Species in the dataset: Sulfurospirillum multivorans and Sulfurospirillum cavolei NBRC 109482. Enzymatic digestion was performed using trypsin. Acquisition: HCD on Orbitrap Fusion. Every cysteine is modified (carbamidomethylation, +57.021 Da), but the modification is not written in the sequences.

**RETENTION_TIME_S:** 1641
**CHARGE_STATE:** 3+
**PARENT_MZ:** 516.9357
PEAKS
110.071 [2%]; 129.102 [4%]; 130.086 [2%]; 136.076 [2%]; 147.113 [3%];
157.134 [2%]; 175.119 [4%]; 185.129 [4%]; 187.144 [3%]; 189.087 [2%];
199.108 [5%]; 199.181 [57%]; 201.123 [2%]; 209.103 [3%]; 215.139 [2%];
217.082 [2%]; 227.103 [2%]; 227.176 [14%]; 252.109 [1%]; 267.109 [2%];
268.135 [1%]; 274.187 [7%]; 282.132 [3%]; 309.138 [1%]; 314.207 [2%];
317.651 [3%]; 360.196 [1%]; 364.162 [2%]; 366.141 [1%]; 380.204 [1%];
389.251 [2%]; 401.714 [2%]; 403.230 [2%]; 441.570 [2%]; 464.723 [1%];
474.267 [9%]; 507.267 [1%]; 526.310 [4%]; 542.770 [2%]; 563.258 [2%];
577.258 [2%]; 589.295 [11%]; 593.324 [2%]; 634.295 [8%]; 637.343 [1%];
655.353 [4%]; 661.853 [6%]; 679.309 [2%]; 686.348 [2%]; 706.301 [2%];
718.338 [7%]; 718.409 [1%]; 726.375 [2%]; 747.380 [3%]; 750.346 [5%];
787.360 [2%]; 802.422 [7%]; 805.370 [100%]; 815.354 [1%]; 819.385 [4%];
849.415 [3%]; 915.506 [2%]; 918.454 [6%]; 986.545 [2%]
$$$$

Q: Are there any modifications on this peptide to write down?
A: No, nothing to report.

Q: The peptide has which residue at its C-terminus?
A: K, lysine.

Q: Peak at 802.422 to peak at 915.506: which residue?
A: The distance between the peaks is 113.084, which fits the residue mass of leucine or isoleucine (L/I), 113.084.

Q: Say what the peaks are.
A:
y1	147.113
y3	389.251
y4	526.310
y5	655.353
y6	802.422
y6(2+)	401.714
y7	915.506
y8	986.545
y10(2+)	593.324
y11(2+)	661.853
y11(3+)	441.570
y12(2+)	726.375
b2	227.103
b3	364.162
b5	563.258
b5(2+)	282.132
b6	634.295
b6(2+)	317.651
b7	747.380
y1-H2O	129.102
y1-NH3	130.086
y5-H2O	637.343
b6-NH3(2+)	309.138
a2	199.108
immonium H	110.071

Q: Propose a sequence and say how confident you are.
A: PEHAQALFEHNKK - 0.99